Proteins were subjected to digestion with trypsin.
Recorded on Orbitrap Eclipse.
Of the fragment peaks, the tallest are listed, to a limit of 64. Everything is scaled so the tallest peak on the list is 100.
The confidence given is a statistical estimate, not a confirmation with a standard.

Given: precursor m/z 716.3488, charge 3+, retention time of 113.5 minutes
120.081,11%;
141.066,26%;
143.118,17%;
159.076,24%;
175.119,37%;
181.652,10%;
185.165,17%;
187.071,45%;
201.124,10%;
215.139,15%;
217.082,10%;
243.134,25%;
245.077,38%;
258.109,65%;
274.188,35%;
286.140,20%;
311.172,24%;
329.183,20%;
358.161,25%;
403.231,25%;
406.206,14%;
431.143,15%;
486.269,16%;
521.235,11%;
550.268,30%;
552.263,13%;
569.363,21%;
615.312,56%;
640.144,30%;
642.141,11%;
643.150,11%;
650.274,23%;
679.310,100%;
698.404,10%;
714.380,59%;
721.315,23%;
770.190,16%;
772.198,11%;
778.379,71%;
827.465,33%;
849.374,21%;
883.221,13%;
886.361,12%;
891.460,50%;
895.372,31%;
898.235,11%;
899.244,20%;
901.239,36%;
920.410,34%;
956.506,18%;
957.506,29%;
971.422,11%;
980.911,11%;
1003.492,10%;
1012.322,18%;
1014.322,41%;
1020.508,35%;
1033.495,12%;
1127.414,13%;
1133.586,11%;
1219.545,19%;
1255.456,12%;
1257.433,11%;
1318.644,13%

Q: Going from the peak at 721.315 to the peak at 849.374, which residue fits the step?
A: Observed 128.059, residue mass 128.059, matched to glutamine (Q).

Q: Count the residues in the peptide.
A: Number of residues: 21.

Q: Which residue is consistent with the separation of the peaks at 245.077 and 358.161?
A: The peaks are 113.084 apart, matching leucine or isoleucine (L/I) with residue mass 113.084.

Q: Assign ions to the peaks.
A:
- y1, 175.119
- y4, 406.206
- y5, 521.235
- y6, 650.274
- y7, 721.315
- y8, 849.374
- y9, 920.410
- y10, 1033.495
- y12, 1219.545
- y13, 1318.644
- b2, 245.077
- b3, 358.161
- a2, 217.082

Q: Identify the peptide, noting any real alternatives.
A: DELVAGLMVDALAQAEDSGSR
Est. probability: 99%

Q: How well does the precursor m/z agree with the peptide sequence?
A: The m/z should be 716.3477 in theory, so the error is +1.6 ppm.

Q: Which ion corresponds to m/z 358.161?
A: At m/z 358.161 the ion is b3, which denotes the first 3 residues (DEL), charge 1+.